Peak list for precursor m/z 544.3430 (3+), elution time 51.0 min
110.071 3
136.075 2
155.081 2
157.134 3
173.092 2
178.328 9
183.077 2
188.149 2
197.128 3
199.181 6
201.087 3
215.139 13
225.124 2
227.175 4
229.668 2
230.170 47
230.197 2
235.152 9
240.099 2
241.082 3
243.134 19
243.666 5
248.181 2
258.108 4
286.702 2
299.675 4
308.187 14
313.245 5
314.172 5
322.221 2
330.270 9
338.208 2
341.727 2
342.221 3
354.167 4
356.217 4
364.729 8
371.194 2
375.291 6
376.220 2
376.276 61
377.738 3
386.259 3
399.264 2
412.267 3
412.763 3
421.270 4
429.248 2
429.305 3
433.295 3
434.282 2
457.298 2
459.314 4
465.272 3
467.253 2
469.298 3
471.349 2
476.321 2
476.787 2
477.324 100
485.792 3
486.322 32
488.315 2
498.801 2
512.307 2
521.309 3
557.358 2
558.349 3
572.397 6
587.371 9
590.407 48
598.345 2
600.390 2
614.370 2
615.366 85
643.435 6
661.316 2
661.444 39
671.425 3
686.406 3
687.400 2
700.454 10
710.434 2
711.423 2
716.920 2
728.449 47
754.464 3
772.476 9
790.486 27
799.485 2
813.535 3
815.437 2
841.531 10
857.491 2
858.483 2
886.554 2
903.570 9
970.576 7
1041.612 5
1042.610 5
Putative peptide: K[TMT6plex]QELLEALTK[TMT6plex]
Match confidence: 60%
Other contenders: [TMT6plex]-KQELLEALTK[TMT6plex] (35%)
Protein match: X-ray repair cross-complementing protein 6 (XRCC6, P12956) | Location: 596-605 | Organism: Homo sapiens | Neutral mass: 1630.007 Da
Peak annotations for the leading candidate: 376.276 [y1] | 477.324 [y2] | 590.407 [y3] | 661.444 [y4] | 790.486 [y5] | 903.570 [y6] | 486.322 [b2] | 243.666 [b2++] | 615.366 [b3] | 308.187 [b3++] | 728.449 [b4] | 364.729 [b4++] | 841.531 [b5] | 421.270 [b5++] | 970.576 [b6] | 485.792 [b6++] | 1041.612 [b7] | 521.309 [b7++] | 459.314 [y2-H2O] | 572.397 [y3-H2O] | 286.702 [y3-H2O++] | 643.435 [y4-H2O] | 322.221 [y4-H2O++] | 772.476 [y5-H2O] | 469.298 [b2-NH3] | 235.152 [b2-NH3++] | 598.345 [b3-NH3] | 299.675 [b3-NH3++] | 710.434 [b4-H2O] | 711.423 [b4-NH3] | 356.217 [b4-NH3++] | 412.267 [b5-H2O++] | 476.787 [b6-H2O++] | 512.307 [b7-H2O++] | 330.270 [a1] | 587.371 [a3] | 700.454 [a4] | 813.535 [a5] | 173.092 [int. EA-CO] | 183.077 [int. EA-H2O] | 197.128 [int. LT-H2O] | 199.181 [int. LL-CO] | 201.087 [int. EA] | 215.139 [int. LT] | 225.124 [int. EL-H2O] | 227.175 [int. LL] | 240.099 [int. QE-H2O] | 243.134 [int. EL] | 258.108 [int. QE] | 314.172 [int. LEA] | 371.194 [int. QEL] | 230.170 [tag ion] | 1042.610 [b7 13C]

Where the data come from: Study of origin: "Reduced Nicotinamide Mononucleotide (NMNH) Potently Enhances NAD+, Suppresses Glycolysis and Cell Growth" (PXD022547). The biological source of the sample is Homo sapiens. Enzymatic digestion was performed using trypsin. MS/MS on Orbitrap Fusion Lumos, fragmentation by HCD.